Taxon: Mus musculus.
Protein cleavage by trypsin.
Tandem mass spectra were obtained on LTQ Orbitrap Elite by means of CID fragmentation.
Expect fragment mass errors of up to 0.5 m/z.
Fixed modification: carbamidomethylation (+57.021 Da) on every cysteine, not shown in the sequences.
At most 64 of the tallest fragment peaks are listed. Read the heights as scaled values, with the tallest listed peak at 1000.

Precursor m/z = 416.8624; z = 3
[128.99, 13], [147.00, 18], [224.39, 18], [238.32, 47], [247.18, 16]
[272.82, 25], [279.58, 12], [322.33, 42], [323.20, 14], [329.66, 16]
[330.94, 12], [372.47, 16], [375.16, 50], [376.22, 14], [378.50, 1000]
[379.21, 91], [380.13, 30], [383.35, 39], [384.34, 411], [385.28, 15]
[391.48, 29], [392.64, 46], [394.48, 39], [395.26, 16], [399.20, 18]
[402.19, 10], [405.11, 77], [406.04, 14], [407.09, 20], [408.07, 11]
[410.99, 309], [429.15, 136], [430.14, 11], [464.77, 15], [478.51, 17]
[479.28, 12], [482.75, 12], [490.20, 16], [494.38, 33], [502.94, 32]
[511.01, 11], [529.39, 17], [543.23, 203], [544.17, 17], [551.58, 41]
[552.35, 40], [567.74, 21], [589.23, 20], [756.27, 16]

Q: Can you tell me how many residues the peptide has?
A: Residue count: 10.

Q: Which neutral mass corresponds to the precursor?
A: 1247.565 Da, found by subtracting 1.00728 from the m/z and multiplying the difference by 3.

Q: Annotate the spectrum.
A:
y3 +VEK	375.16
y5 +VD	589.23
y6 2+ +S(+79.97)	378.50
b9-H3PO4 2+	502.94
b7-NH3 2+ or b7-H2O 2+	429.15
prec-H3PO4 3+	384.34
prec-H2O 3+	410.99
y3 isotope	376.22

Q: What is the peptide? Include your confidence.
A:
1. QRAHS(+79.97)VDVEK | 95%

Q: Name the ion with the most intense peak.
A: Peak at m/z 378.50, assigned y6 2+: the last 6 residues (SVDVEK), charge 2+.

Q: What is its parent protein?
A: Centriole, cilia and spindle-associated protein (Ccsap, Q8QZT2), residues 218 to 227.